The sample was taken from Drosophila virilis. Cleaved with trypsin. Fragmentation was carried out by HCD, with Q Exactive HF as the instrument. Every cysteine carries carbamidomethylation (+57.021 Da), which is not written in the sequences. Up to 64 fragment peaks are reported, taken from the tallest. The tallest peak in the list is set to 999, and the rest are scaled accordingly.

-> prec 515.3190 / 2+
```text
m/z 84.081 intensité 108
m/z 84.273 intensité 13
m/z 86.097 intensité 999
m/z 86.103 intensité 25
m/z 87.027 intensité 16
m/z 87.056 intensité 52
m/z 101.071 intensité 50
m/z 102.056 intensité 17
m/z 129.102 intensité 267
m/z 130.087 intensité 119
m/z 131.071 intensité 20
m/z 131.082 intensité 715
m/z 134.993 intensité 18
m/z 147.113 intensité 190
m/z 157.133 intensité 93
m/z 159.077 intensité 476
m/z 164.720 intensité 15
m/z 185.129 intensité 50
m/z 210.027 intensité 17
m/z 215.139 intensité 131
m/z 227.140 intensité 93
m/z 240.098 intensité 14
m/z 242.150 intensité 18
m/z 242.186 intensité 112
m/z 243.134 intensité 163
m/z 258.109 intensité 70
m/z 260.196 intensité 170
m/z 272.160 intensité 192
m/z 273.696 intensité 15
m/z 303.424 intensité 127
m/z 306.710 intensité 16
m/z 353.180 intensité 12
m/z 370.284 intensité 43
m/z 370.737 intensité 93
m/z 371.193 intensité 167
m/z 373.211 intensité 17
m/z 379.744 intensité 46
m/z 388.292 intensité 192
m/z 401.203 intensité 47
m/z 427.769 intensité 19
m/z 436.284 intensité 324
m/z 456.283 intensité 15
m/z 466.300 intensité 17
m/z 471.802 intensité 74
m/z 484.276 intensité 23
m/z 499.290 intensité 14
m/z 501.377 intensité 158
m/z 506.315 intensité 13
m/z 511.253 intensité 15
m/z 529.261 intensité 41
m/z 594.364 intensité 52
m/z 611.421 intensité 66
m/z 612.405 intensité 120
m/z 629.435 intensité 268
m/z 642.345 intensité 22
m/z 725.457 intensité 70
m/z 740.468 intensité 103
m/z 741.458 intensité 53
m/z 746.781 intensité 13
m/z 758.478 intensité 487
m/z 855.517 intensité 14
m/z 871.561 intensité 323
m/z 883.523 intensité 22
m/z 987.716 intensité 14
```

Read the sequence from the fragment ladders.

From precursor m/z 515.3190 and charge 2+, the neutral mass comes to 1028.623 Da.

Stepping through the y ions from the C-terminus, beginning from water plus a proton (19.018):
y1 147.113: +128.095 = K
y2 260.196: +113.083 = L/I
y3 388.292: +128.096 = K
y4 501.377: +113.085 = L/I
y5 629.435: +128.058 = Q
y6 758.478: +129.043 = E
y7 871.561: +113.083 = L/I
Remainder from the last y ion to MH+: 158.07 = a gap (could be A + S, or G + T, in either order)

b series, N-terminal residue first, counted from a proton (1.007):
b2 159.077: +158.070 = a gap (could be A + S, or G + T, in either order)
b3 272.160: +113.083 = L/I
b4 401.203: +129.043 = E
b5 529.261: +128.058 = Q
b6 642.345: +113.084 = L/I
b8 883.523: +241.178 = a gap (could be K + L/I, in either order)
Gap from the last b ion to MH+ - H2O: 128.10 = K

These singly charged ions give only part of the sequence: <158.070>LEQLKLK. L is written for L/I.

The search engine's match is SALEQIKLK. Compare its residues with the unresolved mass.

158.070: SA, 158.069 by calculation
Its calculated mass is 1028.623 Da, and the precursor gives 1028.623.

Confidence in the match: very high, 99%
Labelled peaks: 84.08 Imm-K-17; 86.10 Imm-L/I; 101.07 Imm-Q; 102.06 Imm-E; 129.10 y1-18; 130.09 y1-17; 131.08 a2; 147.11 y1; 157.13 int. AL-28; 159.08 b2; 185.13 int. AL; 215.14 int. LE-28; 240.10 int. EQ-18; 242.15 int. QI; 242.19 y2-18; 243.13 int. LE; 258.11 int. EQ; 260.20 y2; 272.16 b3; 306.71 y5-17^2; 353.18 int. LEQ-18; 370.28 y3-18; 370.74 y6-18^2; 371.19 int. LEQ; 373.21 a4; 379.74 y6^2; 388.29 y3; 401.20 b4; 427.77 y7-17^2; 436.28 y7^2; 471.80 y8^2; 484.28 int. LEQI; 499.29 int. EQIK; 501.38 y4; 506.32 precursor-18^2; 511.25 b5-18; 529.26 b5; 612.41 y5-17; 629.44 y5; 642.35 b6; 740.47 y6-18; 758.48 y6; 871.56 y7; 883.52 b8